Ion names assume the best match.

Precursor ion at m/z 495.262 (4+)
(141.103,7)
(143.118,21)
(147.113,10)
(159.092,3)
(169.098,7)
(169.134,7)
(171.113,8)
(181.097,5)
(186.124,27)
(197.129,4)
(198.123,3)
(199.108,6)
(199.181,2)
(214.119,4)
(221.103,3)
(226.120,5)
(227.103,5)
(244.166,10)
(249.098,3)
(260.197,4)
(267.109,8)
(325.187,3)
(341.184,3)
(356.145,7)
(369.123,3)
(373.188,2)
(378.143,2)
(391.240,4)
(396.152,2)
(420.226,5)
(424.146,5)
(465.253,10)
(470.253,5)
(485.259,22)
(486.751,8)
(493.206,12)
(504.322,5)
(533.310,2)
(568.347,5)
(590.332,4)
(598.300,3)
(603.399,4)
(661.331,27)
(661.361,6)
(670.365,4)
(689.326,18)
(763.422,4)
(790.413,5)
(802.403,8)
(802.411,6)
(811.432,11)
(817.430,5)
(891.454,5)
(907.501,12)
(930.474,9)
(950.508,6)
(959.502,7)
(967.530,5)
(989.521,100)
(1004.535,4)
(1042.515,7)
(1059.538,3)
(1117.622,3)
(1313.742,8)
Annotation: 147.113 (y1 +K) | 244.166 (y2 +P) | 568.347 (y5 +PLN) | 790.413 (y7 +E(+21.98)A) | 891.454 (y8 +T) | 1004.535 (y9 +L) | 1117.622 (y10 +L) | 171.113 (b2 +VA) | 341.184 (y3-NH3) | 661.331 (b12-H2O++) | 143.118 (a2) | 989.521 (parent++)
Peptide call: VAPEEHPTLLTEAPLNPK with a sodium ion in place of a proton (+21.982 Da) (unlocalised) (prob. 40%)
Neutral mass: 1977.019 Da

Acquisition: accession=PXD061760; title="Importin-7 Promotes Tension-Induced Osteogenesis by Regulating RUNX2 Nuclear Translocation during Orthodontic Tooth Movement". Organism of origin: Rattus norvegicus. Conditions of this sample: material: bone marrow mesenchymal stem cells (lysate); pull-down: IgG control; extract: immunoprecipitate. The digest was prepared with trypsin. The instrument used was Q Exactive. The software merged each recognised isotope cluster into one peak at charge 1.